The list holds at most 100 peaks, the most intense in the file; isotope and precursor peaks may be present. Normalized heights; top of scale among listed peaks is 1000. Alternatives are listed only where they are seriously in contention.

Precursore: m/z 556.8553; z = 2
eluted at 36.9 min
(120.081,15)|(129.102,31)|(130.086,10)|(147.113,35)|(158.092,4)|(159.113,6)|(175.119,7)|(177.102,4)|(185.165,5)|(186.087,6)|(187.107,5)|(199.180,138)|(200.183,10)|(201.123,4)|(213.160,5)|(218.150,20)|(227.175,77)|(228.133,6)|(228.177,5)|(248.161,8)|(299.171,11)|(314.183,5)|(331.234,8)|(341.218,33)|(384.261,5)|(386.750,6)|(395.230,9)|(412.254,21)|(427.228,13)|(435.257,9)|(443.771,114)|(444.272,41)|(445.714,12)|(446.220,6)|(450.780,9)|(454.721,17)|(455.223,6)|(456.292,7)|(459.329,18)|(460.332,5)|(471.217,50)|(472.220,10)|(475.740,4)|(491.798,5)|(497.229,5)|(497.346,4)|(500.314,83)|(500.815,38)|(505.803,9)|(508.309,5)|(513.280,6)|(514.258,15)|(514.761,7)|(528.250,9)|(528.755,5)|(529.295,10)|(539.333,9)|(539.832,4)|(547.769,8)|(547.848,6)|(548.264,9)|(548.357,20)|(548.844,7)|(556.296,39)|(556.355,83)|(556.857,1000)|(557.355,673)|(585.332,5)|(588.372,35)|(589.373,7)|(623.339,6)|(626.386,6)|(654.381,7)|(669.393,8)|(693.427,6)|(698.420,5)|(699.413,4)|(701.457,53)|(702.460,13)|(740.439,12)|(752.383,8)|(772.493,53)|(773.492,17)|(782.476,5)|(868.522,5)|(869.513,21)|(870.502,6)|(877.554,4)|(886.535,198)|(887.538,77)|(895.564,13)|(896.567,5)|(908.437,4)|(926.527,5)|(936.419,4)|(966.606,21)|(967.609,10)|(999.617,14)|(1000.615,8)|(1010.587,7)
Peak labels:
| m/z | ion |
|---|---|
| 147.113 | y1+ +K |
| 218.150 | y2+ +A |
| 331.234 | y3+ +L |
| 459.329 | y4+ +K |
| 588.372 | y5+ +E |
| 701.457 | y6+ +L |
| 772.493 | y7+ +A |
| 386.750 | y7++ |
| 886.535 | y8+ +N |
| 443.771 | y8++ |
| 999.617 | y9+ +L |
| 500.314 | y9++ |
| 227.175 | b2+ +LL |
| 341.218 | b3+ +N |
| 412.254 | b4+ +A |
| 654.381 | b6+ +LE |
| 782.476 | b7+ +K |
| 895.564 | b8+ +L |
| 966.606 | b9+ +A |
| 129.102 | y1-H2O+ |
| 130.086 | y1-NH3+ |
| 201.123 | y2-NH3+ |
| 868.522 | y8-H2O+ |
| 869.513 | y8-NH3+ |
| 435.257 | y8-NH3++ |
| 491.798 | y9-NH3++ |
| 395.230 | b4-NH3+ |
| 508.309 | b5-NH3+ |
| 877.554 | b8-H2O+ |
| 199.180 | a2+ |
| 384.261 | a4+ |
| 626.386 | a6+ |
| 547.848 | precursor-H2O++ |
| 556.857 | precursor++ |
| 158.092 | int. NA-CO |
| 186.087 | int. NA |
| 228.133 | int. LN |
| 299.171 | int. LNA |
| 200.183 | a2+ M+1 |
| 228.177 | b2+ M+1 |
| 444.272 | y8++ M+1 |
| 460.332 | y4+ M+1 |
| 500.815 | y9++ M+1 |
| 557.355 | precursor++ M+1 |
| 589.373 | y5+ M+1 |
| 702.460 | y6+ M+1 |
| 773.492 | y7+ M+1 |
| 887.538 | y8+ M+1 |
| 896.567 | b8+ M+1 |
| 967.609 | b9+ M+1 |
| 1000.615 | y9+ M+1 |
Candidates:
- LLNALEKLAK, probability 0.99
Modified residues: none; Explained intensity: 85%; Cleavages seen: 9 of 9; Measured neutral mass: 1111.696 Da; Residues whose order the peaks leave open: none

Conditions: Sample details: run type: standard. These are HCD spectra. Origin: chemical peptide synthesis.